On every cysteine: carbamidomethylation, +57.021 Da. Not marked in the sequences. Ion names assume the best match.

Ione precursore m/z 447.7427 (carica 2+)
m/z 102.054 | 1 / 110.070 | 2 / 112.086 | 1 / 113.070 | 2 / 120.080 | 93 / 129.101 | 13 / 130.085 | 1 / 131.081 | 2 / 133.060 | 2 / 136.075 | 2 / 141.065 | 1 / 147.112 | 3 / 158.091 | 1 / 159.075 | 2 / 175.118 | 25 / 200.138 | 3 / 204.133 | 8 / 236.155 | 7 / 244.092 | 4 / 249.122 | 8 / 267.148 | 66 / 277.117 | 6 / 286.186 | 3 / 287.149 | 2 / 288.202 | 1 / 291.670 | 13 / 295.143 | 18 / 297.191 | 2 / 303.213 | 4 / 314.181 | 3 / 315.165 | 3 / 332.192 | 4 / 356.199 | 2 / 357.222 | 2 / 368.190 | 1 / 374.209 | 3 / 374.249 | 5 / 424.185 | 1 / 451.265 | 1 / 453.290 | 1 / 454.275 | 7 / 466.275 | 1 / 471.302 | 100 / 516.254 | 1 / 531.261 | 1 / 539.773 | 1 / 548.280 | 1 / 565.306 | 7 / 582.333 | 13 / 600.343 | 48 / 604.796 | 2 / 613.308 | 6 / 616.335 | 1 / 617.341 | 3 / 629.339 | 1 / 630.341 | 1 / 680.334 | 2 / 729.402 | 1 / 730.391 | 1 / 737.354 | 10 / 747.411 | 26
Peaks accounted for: 102.05 [imm E], 112.09 [imm R-NH3], 120.08 [imm F], 158.09 [y1-NH3], 175.12 [y1], 200.14 [internal-AK], 236.16 [y4 2+], 249.12 [internal-FE-CO], 267.15 [a2], 277.12 [internal-FE], 286.19 [y2-NH3], 291.67 [y5-H2O 2+], 295.14 [b2], 297.19 [internal-PAK], 303.21 [y2], 357.22 [y3-NH3], 374.21 [y6 2+], 374.25 [y3], 424.19 [b3], 453.29 [y4-H2O], 454.28 [y4-NH3], 471.30 [y4], 582.33 [y5-H2O], 600.34 [y5], 729.40 [y6-H2O], 730.39 [y6-NH3], 747.41 [y6]
Candidate sequences:
1. FFEPAKR 99%
PTMs: none
Elemental formula: C43H63N11O10
Precursor error: -5.7 ppm
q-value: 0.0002
Protein match: Oxidoreductase domain protein (Fjoh_4113, A5FCE7)
Protein positions: 124-130
Organism: Flavobacterium johnsoniae
Probable co-eluting peptide: GTGDNYIR [z=2] - 159.08 [b2], 288.20 [y2], 451.27 [y3], 565.31 [y4], 680.33 [y5], 737.35 [y6]

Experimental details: Source organism: Flavobacterium johnsoniae UW101. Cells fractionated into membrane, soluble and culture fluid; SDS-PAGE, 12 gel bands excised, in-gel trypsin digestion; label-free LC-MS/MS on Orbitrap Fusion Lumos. Sample details: strain: UW101; material: soluble fraction; extract: SDS-PAGE gel bands, trypsin digest. enzyme=trypsin. What were the spectra measured on? Orbitrap Fusion Lumos.